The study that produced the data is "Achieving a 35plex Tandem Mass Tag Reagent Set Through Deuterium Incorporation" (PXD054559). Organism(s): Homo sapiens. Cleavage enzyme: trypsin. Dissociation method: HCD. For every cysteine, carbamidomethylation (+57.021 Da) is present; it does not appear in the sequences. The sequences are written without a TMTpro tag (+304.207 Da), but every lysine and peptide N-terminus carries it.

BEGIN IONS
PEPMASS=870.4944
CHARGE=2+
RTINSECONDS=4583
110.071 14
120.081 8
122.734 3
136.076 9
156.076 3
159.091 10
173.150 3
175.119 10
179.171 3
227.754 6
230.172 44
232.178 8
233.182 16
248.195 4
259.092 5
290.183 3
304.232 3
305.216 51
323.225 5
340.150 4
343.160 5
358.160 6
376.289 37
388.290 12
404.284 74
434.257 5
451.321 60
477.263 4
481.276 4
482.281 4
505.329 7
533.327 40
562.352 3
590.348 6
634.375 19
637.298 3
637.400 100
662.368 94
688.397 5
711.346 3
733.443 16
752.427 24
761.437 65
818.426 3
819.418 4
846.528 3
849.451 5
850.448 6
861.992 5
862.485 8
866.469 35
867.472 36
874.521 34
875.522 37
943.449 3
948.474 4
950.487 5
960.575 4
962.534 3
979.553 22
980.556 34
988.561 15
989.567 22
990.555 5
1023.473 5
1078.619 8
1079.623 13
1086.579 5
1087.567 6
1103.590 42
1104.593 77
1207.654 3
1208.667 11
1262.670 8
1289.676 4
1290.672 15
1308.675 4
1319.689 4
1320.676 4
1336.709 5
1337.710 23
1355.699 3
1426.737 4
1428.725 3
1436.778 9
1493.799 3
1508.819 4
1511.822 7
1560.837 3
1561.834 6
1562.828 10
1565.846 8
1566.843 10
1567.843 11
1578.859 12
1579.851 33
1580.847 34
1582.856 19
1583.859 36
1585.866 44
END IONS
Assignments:
451.321  y1 +K
637.400  y2 +W
752.427  y3 +D
866.469  y4 +N
979.553  y5 +L
1078.619  y6 +V
1207.654  y7 +E
1336.709  y8 +E
404.284  b1 +V
533.327  b2 +E
662.368  b3 +E
761.437  b4 +V
874.521  b5 +L
988.561  b6 +N
1103.590  b7 +D
1289.676  b8 +W
849.451  y4-NH3
962.534  y5-NH3
481.276  y5-H2O 2+
1319.689  y8-NH3
376.289  a1
505.329  a2
634.375  a3
733.443  a4
846.528  a5
960.575  a6
259.092  internal-EE
340.150  internal-EEV-H2O
343.160  internal-LND
358.160  internal-EEV
159.091  imm. W
305.216  tag ion
867.472  y4 isotope
875.522  b5 isotope
Likeliest peptide: VEEVLNDWK, probability 0.99
PTMs: only the fixed ones
Theoretical neutral mass: 1738.9751 Da
Error: -0.5 ppm
Protein match: Rab3 GTPase-activating protein catalytic subunit (RAB3GAP1, Q15042)
Location: 30-38
Taxon: Homo sapiens
Measured neutral mass: 1738.974 Da